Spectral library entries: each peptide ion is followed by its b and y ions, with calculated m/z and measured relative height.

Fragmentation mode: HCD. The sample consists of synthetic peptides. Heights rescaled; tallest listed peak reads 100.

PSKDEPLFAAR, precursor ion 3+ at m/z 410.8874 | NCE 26
157.097 2 b3++
175.119 7 y1+
185.092 2 b2+
232.634 6 y4++
246.156 7 y2+
279.132 2 b5++
313.187 2 b3+
317.193 37 y3+
327.658 25 b6++
337.703 7 y6++
384.200 12 b7++
428.214 5 b4+
457.735 2 b8++
464.262 100 y4+
523.785 1 y9++
557.257 15 b5+
567.301 7 y10++
577.346 17 y5+
654.309 3 b6+
674.398 10 y6+
767.393 6 b7+
803.441 2 y7+
918.468 4 y8+

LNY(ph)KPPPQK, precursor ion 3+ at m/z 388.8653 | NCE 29
147.113 23 y1+
228.134 11 b2+
235.142 3 y4++
275.171 7 y2+
283.668 8 y5++
347.716 4 y6++
348.659 6 b5++
372.224 48 y3+
397.186 4 b6++
469.277 68 y4+
471.164 11 b3+
526.252 24 y8++
566.330 100 y5+
694.425 13 y6+
696.312 6 b5+
937.454 5 y7+

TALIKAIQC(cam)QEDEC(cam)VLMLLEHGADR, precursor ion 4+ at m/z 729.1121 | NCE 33
173.092 100 b2+
175.119 55 y1+
286.176 52 b3+
342.657 8 y6++
399.199 10 y7++
418.204 36 y4+
420.271 12 b8++
455.741 10 y8++
521.261 14 y9++
555.263 79 y5+
577.803 26 y10++
598.392 21 b6+
627.337 16 y11++
684.306 77 y6+
707.352 21 y12++
711.476 27 b7+
771.874 18 y13++
797.390 93 y7+
829.387 24 y14++
839.535 18 b8+
875.434 11 b23+++
893.909 18 y15++
910.474 97 y8+
999.566 7 b9+
1037.953 14 y17++
1041.515 82 y9+
1154.599 57 y10+
1253.667 12 y11+